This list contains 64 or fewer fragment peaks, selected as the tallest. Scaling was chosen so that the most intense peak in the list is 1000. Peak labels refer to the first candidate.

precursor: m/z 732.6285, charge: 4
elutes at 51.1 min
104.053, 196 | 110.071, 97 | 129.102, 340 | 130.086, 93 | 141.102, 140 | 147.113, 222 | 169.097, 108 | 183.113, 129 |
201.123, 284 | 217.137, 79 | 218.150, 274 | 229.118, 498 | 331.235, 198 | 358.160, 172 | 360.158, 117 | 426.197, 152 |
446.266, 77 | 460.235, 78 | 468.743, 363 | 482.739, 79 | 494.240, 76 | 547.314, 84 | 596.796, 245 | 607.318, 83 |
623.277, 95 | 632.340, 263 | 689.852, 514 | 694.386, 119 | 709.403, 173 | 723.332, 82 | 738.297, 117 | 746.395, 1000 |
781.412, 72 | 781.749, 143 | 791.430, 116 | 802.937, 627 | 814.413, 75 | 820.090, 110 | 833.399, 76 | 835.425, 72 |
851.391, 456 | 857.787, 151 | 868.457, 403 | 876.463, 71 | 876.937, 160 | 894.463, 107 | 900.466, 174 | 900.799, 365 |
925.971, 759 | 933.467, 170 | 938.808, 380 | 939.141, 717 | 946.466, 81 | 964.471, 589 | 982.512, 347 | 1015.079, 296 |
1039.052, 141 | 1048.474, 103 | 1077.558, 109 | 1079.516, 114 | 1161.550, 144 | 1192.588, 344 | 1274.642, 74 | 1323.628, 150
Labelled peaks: 104.053 [imm(M)] | 110.071 [imm(H)] | 129.102 [y1-H2O] | 130.086 [y1-NH3] | 147.113 [y1] | 201.123 [a2] | 218.150 [y2] | 229.118 [b2] | 331.235 [y3] | 358.160 [b3] | 360.158 [internal LDM] | 426.197 [b7++] | 446.266 [y4] | 460.235 [y12+++] | 482.739 [b8++] | 494.240 [internal IDHQ] | 547.314 [y5] | 596.796 [b10++] | 632.340 [y11++] | 689.852 [y12++] | 723.332 [b6] | 746.395 [y13++] | 781.412 [y20+++] | 781.749 [y20+++ isotope] | 791.430 [y7] | 802.937 [y14++] | 851.391 [b7] | 868.457 [y15++] | 900.466 [y23+++] | 900.799 [y23+++ isotope] | 925.971 [y16++] | 938.808 [y24+++] | 939.141 [y24+++ isotope] | 946.466 [b8-H2O] | 964.471 [b8] | 982.512 [y17++] | 1039.052 [y18++] | 1077.558 [b9] | 1192.588 [b10] | 1323.628 [b11]
First choice: LDEIDHQILDMLIDNTRTPFTDIAK 0.99
Chemical formula: C128H207N33O43S; Error: +3.5 ppm; Cleavages seen: 19 of 24; Protein's organism: Cellulophaga lytica; Measured neutral mass: 2926.485 Da

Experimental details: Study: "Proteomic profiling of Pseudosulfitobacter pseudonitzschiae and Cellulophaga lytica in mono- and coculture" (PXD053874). The study covers Cellulophaga lytica and Pseudosulfitobacter pseudonitzschiae. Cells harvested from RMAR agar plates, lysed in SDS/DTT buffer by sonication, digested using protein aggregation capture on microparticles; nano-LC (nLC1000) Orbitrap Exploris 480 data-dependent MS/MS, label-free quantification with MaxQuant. Sample details: material: cells from agar colonies; medium: RMAR agar (1.2% agar). Protease for the digest: trypsin. MS instrument: Orbitrap Exploris 480 | fragmentation: HCD.